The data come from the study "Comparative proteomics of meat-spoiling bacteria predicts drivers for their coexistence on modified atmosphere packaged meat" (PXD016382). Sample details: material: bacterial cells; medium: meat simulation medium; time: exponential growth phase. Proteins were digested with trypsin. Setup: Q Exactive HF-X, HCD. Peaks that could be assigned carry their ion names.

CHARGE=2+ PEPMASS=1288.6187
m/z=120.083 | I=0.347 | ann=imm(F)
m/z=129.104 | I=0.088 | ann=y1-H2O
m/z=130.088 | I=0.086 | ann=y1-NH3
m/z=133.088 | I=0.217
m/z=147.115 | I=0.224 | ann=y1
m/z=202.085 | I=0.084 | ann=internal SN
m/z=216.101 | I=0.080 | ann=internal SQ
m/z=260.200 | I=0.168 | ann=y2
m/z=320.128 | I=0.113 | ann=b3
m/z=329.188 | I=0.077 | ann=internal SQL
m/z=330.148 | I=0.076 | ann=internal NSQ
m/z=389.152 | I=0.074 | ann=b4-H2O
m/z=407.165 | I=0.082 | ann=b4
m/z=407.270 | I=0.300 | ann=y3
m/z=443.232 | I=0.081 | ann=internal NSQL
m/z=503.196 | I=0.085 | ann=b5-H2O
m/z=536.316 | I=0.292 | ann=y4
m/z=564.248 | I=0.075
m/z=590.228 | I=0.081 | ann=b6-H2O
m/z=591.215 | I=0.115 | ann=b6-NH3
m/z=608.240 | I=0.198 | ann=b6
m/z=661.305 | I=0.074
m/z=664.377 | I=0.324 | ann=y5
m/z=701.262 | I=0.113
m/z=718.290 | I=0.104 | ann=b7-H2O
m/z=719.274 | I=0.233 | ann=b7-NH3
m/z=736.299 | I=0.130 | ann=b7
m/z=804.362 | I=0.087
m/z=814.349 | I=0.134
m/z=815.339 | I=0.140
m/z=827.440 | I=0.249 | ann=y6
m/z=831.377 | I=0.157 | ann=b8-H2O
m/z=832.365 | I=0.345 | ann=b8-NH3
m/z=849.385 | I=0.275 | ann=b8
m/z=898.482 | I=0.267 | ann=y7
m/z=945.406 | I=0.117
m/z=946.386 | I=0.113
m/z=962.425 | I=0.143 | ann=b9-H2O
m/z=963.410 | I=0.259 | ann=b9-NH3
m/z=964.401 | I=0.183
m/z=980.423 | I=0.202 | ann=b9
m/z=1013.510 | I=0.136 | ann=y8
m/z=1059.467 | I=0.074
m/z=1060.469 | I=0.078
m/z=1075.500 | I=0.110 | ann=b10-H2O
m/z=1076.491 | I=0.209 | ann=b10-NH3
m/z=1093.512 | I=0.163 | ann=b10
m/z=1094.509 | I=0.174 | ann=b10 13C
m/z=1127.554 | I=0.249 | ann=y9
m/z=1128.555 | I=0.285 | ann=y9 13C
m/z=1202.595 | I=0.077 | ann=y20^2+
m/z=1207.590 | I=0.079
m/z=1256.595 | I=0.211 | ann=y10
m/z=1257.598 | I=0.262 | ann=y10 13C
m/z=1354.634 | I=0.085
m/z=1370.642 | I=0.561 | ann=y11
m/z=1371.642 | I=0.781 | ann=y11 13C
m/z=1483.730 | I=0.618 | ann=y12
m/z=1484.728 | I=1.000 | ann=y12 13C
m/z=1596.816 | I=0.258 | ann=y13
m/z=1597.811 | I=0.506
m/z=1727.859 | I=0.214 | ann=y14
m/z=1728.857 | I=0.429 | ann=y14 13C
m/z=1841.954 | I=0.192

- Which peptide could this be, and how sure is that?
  {"GDFSNSQLMILNENDAYQEFIK": 0.99}

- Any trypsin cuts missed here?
  Count: 0.